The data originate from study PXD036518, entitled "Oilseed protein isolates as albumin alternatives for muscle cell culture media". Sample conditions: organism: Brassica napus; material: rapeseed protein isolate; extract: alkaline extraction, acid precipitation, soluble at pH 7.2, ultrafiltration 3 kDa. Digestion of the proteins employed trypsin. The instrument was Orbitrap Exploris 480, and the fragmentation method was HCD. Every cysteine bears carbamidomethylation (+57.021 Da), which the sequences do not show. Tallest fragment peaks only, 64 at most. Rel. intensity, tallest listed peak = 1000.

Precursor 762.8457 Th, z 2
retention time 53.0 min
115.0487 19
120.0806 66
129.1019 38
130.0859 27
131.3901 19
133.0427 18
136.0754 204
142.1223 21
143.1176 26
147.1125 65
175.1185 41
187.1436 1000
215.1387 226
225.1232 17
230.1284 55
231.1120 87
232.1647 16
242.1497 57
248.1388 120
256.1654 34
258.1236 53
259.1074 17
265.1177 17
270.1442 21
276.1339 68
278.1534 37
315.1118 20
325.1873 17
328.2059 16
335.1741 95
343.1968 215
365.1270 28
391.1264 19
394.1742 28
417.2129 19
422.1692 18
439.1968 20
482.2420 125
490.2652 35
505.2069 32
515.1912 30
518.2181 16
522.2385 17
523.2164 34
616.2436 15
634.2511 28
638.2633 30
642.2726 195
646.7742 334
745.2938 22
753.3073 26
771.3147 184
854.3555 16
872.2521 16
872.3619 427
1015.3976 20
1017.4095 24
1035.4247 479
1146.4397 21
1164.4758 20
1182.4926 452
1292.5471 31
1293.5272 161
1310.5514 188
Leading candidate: TIQFYTECFGMK [confident, 99%]
PTMs: only the fixed ones
Formula: C69H101N15O20S2
Monoisotopic mass: 1523.6789 Da
Mass error: -1.3 ppm
Explained intensity: 86%
Backbone bonds with an ion: 10 of 11
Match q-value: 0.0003
Precursor neutral mass: 1523.677 Da
Stretches of unproven order: T1-I2
Labelled peaks:
115.0487 19 [?]
120.0806 66 [immonium F]
129.1019 38 [y(1)-H2O]
130.0859 27 [y(1)-NH3]
131.3901 19 [?]
133.0427 18 [immonium C(cam)]
136.0754 204 [immonium Y]
142.1223 21 [?]
143.1176 26 [?]
147.1125 65 [y(1)]
175.1185 41 [?]
187.1436 1000 [a(2)]
215.1387 226 [b(2)]
225.1232 17 [?]
230.1284 55 [?]
231.1120 87 [?]
232.1647 16 [?]
242.1497 57 [internal IQ]
248.1388 120 [internal QF-CO]
256.1654 34 [?]
258.1236 53 [?]
259.1074 17 [?]
265.1177 17 [internal YT]
270.1442 21 [?]
276.1339 68 [internal QF]
278.1534 37 [y(2)]
315.1118 20 [?]
325.1873 17 [b(3)-H2O]
328.2059 16 [?]
335.1741 95 [y(3)]
343.1968 215 [b(3)]
365.1270 28 [internal CFG]
391.1264 19 [internal TEC]
394.1742 28 [?]
417.2129 19 [?]
422.1692 18 [?]
439.1968 20 [internal QFY]
482.2420 125 [y(4)]
490.2652 35 [b(4)]
505.2069 32 [?]
515.1912 30 [?]
518.2181 16 [y(8) 2+]
522.2385 17 [?]
523.2164 34 [?]
616.2436 15 [?]
634.2511 28 [?]
638.2633 30 [?]
642.2726 195 [y(5)]
646.7742 334 [y(10)-H2O 2+]
745.2938 22 [?]
753.3073 26 [y(6)-H2O]
771.3147 184 [y(6)]
854.3555 16 [y(7)-H2O]
872.2521 16 [?]
872.3619 427 [y(7)]
1015.3976 20 [?]
1017.4095 24 [y(8)-H2O]
1035.4247 479 [y(8)]
1146.4397 21 [?]
1164.4758 20 [y(9)-H2O]
1182.4926 452 [y(9)]
1292.5471 31 [y(10)-H2O]
1293.5272 161 [y(10)-NH3]
1310.5514 188 [y(10)]